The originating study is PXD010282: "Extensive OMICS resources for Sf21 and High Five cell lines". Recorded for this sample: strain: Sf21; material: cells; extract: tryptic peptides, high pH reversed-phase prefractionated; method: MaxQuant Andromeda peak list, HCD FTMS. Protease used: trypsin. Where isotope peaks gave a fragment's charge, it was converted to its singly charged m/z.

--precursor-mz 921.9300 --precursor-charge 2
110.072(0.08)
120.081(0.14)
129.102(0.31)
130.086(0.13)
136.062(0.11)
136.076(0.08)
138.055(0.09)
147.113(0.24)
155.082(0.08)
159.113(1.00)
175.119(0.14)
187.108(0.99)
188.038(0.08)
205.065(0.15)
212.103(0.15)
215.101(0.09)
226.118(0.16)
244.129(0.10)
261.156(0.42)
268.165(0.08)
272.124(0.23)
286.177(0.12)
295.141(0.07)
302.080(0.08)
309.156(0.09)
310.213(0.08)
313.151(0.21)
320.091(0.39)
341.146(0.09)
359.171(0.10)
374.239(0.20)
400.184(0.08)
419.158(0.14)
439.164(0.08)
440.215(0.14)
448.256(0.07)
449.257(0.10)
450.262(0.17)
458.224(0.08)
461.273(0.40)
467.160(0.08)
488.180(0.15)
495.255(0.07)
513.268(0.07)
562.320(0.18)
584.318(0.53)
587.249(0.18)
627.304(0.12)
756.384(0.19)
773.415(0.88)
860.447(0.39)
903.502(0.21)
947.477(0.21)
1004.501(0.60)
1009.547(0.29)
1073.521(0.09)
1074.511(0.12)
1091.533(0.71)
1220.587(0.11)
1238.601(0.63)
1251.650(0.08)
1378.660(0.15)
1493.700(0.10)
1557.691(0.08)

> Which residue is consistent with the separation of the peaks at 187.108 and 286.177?
Gap 99.069: valine (V), residue mass 99.068.

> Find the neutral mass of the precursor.
Taking the proton mass 1.00728 off the m/z and then multiplying by 2 gives 1841.845 Da.

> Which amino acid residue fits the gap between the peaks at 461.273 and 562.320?
The spacing of 101.047 matches threonine (T), whose residue mass is 101.048.

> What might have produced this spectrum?
#1 SVVDGM[+15.9949]FSGSSPNTSLNK (prob. 99%)

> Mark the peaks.
120.08 F immonium, 129.10 y1-H2O, 130.09 y1-NH3, 147.11 y1, 159.11 a2, 187.11 b2, 205.07 int(GM[+15.9949]), 212.10 int(PN), 215.10 int(VD), 244.13 y2-NH3, 261.16 y2, 268.17 b3-H2O, 272.12 int(VDG), 286.18 b3, 295.14 int(PNT-H2O), 313.15 int(PNT), 320.09 int(DGM[+15.9949]), 374.24 y3, 400.18 int(SPNT), 419.16 int(VDGM[+15.9949]), 439.16 int(GM[+15.9949]FS), 440.22 b5-H2O, 458.22 b5, 461.27 y4, 467.16 int(DGM[+15.9949]F), 513.27 int(PNTSL), 562.32 y5, 587.25 b6-H2O, 756.38 y7-NH3, 773.42 y7, 860.45 y8, 947.48 y9, 1004.50 y10, 1073.52 y11-H2O, 1074.51 y11-NH3, 1091.53 y11, 1220.59 y12-H2O, 1238.60 y12, 1378.66 y14-CH4SO, 1557.69 y15